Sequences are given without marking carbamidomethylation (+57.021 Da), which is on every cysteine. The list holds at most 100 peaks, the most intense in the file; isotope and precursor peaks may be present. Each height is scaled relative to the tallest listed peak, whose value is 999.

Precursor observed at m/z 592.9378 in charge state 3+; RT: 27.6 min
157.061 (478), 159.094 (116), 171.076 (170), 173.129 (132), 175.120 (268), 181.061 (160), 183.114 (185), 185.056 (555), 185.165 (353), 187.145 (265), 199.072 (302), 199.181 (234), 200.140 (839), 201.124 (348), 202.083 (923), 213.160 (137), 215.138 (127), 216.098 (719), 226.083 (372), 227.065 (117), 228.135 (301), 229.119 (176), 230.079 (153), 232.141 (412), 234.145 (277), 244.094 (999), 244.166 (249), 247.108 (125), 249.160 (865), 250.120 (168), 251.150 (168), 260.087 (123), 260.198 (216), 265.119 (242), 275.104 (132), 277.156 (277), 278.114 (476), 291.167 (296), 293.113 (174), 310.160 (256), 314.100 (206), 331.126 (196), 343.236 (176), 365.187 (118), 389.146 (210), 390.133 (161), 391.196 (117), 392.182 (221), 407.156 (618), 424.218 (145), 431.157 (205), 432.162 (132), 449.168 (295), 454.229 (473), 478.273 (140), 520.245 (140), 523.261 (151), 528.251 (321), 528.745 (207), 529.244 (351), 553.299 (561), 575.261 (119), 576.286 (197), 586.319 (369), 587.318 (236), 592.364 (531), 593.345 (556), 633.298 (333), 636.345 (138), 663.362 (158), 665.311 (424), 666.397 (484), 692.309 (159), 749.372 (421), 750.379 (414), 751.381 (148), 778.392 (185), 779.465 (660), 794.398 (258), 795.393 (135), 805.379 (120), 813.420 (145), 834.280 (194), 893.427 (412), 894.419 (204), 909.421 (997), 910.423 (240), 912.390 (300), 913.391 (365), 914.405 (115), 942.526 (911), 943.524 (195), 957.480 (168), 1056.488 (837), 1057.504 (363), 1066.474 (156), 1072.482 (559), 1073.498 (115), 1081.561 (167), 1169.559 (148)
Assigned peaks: 234.145 [y2], 365.187 [y3], 528.251 [y4], 665.311 [y5], 778.392 [y6], 893.427 [y7], 1056.488 [y8], 528.745 [y8(2+)], 1169.559 [y9], 202.083 [b2], 331.126 [b3], 576.286 [y9-18(2+)], 633.298 [y10-18(2+)], 185.056 [b2-17], 314.100 [b3-17], 391.196 [int YNI], 392.182 [int IYD], 529.244 [int YDIH]
Suggested sequence: SNEYNIYDIHYMSK (0.99)
Monoisotopic mass: 1775.7825 Da; Explained intensity: 20%; Bonds covered: 10 of 13
Looks chimeric with: NEYLIVYGSK, charge 2, m/z 593.31; its peaks: 244.094 [b2], 291.167 [y3], 407.156 [b3], 454.229 [y4], 520.245 [b4], 553.299 [y5], 779.465 [y7], 942.526 [y8]

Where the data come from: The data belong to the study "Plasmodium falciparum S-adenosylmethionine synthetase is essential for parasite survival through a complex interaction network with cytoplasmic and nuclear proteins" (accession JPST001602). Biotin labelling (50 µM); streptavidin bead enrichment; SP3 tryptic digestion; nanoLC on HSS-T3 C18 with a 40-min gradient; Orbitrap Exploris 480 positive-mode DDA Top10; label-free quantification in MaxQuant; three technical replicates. Recorded for this sample: organism: Plasmodium falciparum; strain: NF54; extract: streptavidin pull-down of biotinylated proteins; method: nanoLC-MS/MS Orbitrap Exploris 480 DDA positive mode. For digestion, trypsin was used. Fragmentation was done with HCD.